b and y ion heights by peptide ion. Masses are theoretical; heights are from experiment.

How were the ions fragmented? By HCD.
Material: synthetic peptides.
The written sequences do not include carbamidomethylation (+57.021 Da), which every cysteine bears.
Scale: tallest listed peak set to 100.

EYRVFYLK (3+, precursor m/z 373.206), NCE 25
147.113 : 50 [y1];
212.134 : 5 [y3(2+)];
260.197 : 52 [y2];
285.668 : 8 [y4(2+)];
413.253 : 13 [y6(2+)];
423.260 : 100 [y3];
449.214 : 2 [b3];
494.784 : 15 [y7(2+)];
570.329 : 37 [y4]

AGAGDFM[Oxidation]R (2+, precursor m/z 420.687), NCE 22
129.066 : 48 [b2];
175.119 : 5 [y1];
200.103 : 25 [b3];
257.124 : 6 [b4];
292.628 : 2 [y4(2+)];
321.139 : 7 [y5(2+)];
322.154 : 7 [y2];
356.658 : 66 [y6(2+)];
372.151 : 6 [b5];
385.169 : 35 [y7(2+)];
469.223 : 24 [y3];
584.250 : 26 [y4];
641.271 : 100 [y5];
712.308 : 36 [y6];
769.330 : 29 [y7]

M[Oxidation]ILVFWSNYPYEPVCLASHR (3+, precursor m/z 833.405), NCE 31
175.119 : 12 [y1];
261.127 : 47 [b2];
312.178 : 2 [y2];
372.185 : 2 [y6(2+)];
374.211 : 68 [b3];
399.210 : 8 [y3];
470.247 : 25 [y4];
473.279 : 14 [b4];
534.766 : 4 [y9(2+)];
583.331 : 9 [y5];
620.348 : 8 [b5];
664.824 : 32 [y11(2+)];
743.362 : 19 [y6];
746.356 : 7 [y12(2+)];
806.427 : 3 [b6];
842.430 : 6 [y7];
939.483 : 100 [y8];
939.933 : 8 [y15(2+)];
1007.502 : 7 [b8];
1013.467 : 7 [y16(2+)];
1068.526 : 22 [y9];
1170.565 : 7 [b9];
1231.589 : 16 [y10];
1328.642 : 95 [y11];
1491.705 : 8 [y12];
1605.748 : 3 [y13];
1692.780 : 3 [y14]

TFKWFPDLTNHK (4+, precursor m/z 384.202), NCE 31
147.113 : 48 [y1];
249.123 : 21 [b2];
250.135 : 8 [y4(2+)];
275.480 : 32 [y7(3+)];
284.172 : 64 [y2];
306.677 : 24 [y5(2+)];
355.687 : 8 [b5(2+)];
364.190 : 14 [y6(2+)];
377.218 : 13 [b3];
398.215 : 45 [y3];
404.213 : 22 [b6(2+)];
412.717 : 95 [y7(2+)];
486.251 : 9 [y8(2+)];
499.262 : 100 [y4];
563.298 : 48 [b4];
612.346 : 72 [y5];
643.338 : 4 [y10(2+)];
710.366 : 50 [b5];
727.373 : 93 [y6];
807.419 : 9 [b6];
824.426 : 37 [y7];
971.495 : 5 [y8]

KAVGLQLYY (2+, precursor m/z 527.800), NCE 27
182.081 : 86 [y1];
200.139 : 1 [b2];
299.190 : 14 [b6(2+)];
345.145 : 54 [y2];
355.732 : 12 [b7(2+)];
356.229 : 6 [b4];
437.263 : 1 [b8(2+)];
458.229 : 3 [y3];
469.313 : 15 [b5];
586.287 : 3 [y4];
597.372 : 40 [b6];
710.456 : 100 [b7];
873.519 : 44 [b8]

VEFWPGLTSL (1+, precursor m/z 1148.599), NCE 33
219.134 : 4 [y2];
229.118 : 49 [b2];
320.182 : 6 [y3];
376.187 : 31 [b3];
433.266 : 2 [y4];
490.287 : 1 [y5];
562.266 : 9 [b4];
587.340 : 100 [y6];
659.319 : 3 [b5];
716.340 : 1 [b6];
773.419 : 10 [y7]